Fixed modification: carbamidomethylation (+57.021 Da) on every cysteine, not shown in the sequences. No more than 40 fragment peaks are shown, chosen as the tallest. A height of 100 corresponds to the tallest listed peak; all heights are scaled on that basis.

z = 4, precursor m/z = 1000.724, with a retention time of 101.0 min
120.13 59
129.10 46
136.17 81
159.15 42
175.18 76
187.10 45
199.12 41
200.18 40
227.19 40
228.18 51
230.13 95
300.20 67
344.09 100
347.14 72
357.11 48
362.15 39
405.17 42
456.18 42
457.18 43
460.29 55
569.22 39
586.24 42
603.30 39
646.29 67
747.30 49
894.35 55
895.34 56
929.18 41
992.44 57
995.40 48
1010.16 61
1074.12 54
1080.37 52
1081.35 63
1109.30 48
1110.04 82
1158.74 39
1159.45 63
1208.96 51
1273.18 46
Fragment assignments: 136.17 is immonium Y, 175.18 is y1, 347.14 is y3, 646.29 is y5, 300.20 is b3, 120.13 is immonium F, 894.35 is y7, 460.29 is y4, 1080.37 is y9, 747.30 is y6, 187.10 is b2, 159.15 is immonium W
Potential peptides:
#1 DAIYNAGLLYGVAGPGPEGGHGDLPDVDQAGEFTWLGDR, 60%
Observed mass: 3998.867 Da

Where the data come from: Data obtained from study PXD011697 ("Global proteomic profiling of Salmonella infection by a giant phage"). The analysed material came from Salmonella phage SPN3US. The digest was prepared with trypsin. Which instrument? Orbitrap Fusion Lumos. MS2 resolution: low (0.5 m/z tolerance).